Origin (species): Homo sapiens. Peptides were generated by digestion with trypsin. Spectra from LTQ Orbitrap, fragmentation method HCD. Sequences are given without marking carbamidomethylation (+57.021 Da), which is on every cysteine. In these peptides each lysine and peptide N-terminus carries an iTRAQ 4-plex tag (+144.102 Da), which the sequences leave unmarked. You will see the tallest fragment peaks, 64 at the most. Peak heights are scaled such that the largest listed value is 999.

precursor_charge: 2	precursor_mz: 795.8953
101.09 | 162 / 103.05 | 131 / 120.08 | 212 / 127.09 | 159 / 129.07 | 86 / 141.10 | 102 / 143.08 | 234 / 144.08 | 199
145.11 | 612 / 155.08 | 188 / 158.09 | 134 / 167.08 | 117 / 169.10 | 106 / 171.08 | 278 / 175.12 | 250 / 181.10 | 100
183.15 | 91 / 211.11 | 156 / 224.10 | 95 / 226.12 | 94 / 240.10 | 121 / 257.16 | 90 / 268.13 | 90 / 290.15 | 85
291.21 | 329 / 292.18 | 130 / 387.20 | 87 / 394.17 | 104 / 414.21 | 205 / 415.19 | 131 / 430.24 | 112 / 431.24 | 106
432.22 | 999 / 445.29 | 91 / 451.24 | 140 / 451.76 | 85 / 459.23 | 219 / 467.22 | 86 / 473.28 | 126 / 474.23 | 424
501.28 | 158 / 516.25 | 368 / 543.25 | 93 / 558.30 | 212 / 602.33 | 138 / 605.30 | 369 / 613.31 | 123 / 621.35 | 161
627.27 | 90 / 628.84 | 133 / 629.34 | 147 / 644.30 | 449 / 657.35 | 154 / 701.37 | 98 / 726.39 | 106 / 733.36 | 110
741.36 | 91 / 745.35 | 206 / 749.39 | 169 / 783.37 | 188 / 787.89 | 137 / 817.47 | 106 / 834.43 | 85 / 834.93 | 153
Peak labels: 175.12: y1; 432.22: y3; 644.30: y5; 745.35: y6; 292.18: b1; 605.30: b4; 733.36: b5; 158.09: y1-NH3; 414.21: y3-H2O; 415.19: y3-NH3; 627.27: y5-NH3; 120.08: F immonium; 145.11: tag ion
Shortlist:
1. FPTDQLTPDQER [confident]
Error: -2.9 ppm
Bonds covered: 7 of 11
Protein: Myeloperoxidase (MPO, P05164)
Position in protein: 237-248
Observed mass: 1589.776 Da
Order taken from the database: P2-D4, P8-D9, Q10-E11